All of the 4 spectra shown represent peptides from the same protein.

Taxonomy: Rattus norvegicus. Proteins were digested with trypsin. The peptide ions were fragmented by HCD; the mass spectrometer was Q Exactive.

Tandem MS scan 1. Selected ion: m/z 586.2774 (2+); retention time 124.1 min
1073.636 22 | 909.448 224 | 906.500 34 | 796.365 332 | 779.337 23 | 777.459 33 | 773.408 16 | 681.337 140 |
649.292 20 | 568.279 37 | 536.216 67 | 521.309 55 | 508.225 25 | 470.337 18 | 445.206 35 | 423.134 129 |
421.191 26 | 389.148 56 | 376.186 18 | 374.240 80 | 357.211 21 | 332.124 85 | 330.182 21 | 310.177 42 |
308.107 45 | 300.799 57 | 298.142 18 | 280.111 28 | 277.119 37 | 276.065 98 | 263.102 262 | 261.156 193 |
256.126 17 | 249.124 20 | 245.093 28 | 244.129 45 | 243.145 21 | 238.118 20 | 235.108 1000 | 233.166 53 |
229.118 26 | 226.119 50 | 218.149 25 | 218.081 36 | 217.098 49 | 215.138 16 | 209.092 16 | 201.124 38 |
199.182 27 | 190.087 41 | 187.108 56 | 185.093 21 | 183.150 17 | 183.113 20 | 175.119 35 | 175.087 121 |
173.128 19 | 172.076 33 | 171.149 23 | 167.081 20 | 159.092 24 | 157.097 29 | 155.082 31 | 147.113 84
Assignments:
147.11: y1
261.16: y2
374.24: y3
521.31: y4
681.34: y5
796.37: y6
909.45: y7
263.10: b2
376.19: b3
243.15: y2-H2O
244.13: y2-NH3
357.21: y3-NH3
779.34: y6-NH3
245.09: b2-H2O
235.11: a2
201.12: ID-CO internal
229.12: ID internal
276.07: DC(+57.02) internal
280.11: C(+57.02)F-CO internal
308.11: C(+57.02)F internal
389.15: IDC(+57.02) internal
421.19: C(+57.02)FL internal
423.13: DC(+57.02)F internal
536.22: FIDC(+57.02) internal
Plausible peptides: {"DFIDC(+57.02)FLNK": "99%"}

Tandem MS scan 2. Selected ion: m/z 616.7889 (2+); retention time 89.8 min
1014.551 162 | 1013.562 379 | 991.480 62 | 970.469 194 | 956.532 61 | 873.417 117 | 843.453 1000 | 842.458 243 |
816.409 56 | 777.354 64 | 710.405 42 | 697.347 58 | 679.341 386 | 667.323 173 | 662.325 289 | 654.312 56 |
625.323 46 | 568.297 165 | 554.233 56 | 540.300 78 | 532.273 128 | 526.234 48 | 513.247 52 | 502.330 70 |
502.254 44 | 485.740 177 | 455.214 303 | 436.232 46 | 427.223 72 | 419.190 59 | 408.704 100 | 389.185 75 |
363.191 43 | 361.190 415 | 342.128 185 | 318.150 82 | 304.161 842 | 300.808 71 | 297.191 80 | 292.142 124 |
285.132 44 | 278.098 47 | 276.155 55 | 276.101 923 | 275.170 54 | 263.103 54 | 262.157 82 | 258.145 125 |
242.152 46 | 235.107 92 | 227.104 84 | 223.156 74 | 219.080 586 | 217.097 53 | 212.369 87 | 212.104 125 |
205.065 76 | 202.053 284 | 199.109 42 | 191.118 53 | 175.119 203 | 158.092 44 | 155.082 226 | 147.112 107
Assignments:
175.12: y1
304.16: y2
419.19: y3
532.27: y4
679.34: y5
408.70: y6(2+)
873.42: y7
970.47: y8
485.74: y8(2+)
263.10: b2
554.23: b5
158.09: y1-NH3
235.11: a2
292.14: PGH internal
513.25: HFLD internal
667.32: PGHFLD internal
Plausible peptides: {"FDPGHFLDER": "99%"}

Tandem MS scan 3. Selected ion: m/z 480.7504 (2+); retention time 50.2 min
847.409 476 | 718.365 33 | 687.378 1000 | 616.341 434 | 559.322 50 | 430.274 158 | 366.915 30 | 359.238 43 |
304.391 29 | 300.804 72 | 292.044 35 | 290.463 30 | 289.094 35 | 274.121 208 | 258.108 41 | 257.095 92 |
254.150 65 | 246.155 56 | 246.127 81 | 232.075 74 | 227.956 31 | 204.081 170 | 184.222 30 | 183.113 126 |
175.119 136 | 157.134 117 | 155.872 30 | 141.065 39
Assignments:
175.12: y1
246.16: y2
359.24: y3
430.27: y4
559.32: y5
616.34: y6
687.38: y7
847.41: y8
274.12: b2
246.13: a2
204.08: C(+57.02)A-CO internal
232.08: C(+57.02)A internal
258.11: AGE internal
289.09: C(+57.02)AG internal
Plausible peptides: {"IC(+57.02)AGEALAR": "99%"}

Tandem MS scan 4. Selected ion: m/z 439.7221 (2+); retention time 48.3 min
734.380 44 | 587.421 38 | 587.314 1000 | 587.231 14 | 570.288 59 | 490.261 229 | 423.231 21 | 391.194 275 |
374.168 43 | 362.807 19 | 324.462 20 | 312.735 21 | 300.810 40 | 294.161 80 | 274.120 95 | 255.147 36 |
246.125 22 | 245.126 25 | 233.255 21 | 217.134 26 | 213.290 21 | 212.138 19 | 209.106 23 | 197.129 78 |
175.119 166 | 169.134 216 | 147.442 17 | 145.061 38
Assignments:
175.12: y1
391.19: y3
490.26: y4
587.31: y5
294.16: y5(2+)
734.38: y6
145.06: b2
374.17: y3-NH3
570.29: y5-NH3
274.12: b3-H2O
169.13: PV-CO internal
197.13: PV internal
217.13: FP-CO internal
245.13: FP internal
Plausible peptides: {"GSFPVSER": "99%"}

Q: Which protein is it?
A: Cytochrome P450 2C11 (Cyp2c11, P08683).

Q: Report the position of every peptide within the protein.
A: GSFPVSER (98-105), DFIDCFLNK (262-270), FDPGHFLDER (407-416), ICAGEALAR (434-442).

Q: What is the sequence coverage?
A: 36 of 500 residues; coverage 7%.